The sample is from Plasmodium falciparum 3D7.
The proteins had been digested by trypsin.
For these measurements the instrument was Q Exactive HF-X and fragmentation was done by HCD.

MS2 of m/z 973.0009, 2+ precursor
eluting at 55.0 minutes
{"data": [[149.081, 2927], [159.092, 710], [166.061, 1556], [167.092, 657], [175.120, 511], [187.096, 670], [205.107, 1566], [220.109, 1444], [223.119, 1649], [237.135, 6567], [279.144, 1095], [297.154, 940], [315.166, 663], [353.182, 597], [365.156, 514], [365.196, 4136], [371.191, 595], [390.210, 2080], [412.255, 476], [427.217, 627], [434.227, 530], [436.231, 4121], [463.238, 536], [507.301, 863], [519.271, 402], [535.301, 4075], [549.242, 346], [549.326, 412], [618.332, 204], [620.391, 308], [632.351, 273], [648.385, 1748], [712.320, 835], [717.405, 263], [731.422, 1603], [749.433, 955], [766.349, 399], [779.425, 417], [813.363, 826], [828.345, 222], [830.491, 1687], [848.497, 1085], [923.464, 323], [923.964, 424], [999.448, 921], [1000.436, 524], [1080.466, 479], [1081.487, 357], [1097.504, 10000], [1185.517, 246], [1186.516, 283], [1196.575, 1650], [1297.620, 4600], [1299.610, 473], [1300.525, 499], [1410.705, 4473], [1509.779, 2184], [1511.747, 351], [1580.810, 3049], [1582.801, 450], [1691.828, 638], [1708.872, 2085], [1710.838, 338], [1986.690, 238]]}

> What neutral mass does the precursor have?
The calculation (m/z − 1.00728) × 2 returns 1943.987 Da.

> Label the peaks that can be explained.
ion	m/z
y1 +R	175.120
y3 +SQ	390.210
y6 +FND	766.349
y9 +PAY	1097.504
y10 +V	1196.575
y11 +T	1297.620
y12 +I	1410.705
y13 +V	1509.779
y14 +A	1580.810
y15 +Q	1708.872
y16++ +H	923.464
b2 +VH	237.135
b3 +Q	365.196
b4 +A	436.231
b5 +V	535.301
b6 +I	648.385
b7 +T	749.433
b8 +V	848.497
b7-H2O	731.422
b8-H2O	830.491
a6	620.391
internal QAVI	412.255
y16++ isotope	923.964

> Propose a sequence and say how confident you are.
{"VHQAVITVPAYFNDSQR": "very strong, 99%"}

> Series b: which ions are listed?
b2, b3, b4, b5, b6, b7 and b8.

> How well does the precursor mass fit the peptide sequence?
Theoretical m/z 973.0000; mass error +1.0 ppm.

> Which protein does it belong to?
Heat shock protein 70 (PF3D7_1134000, Q8II24), residues 174 to 190.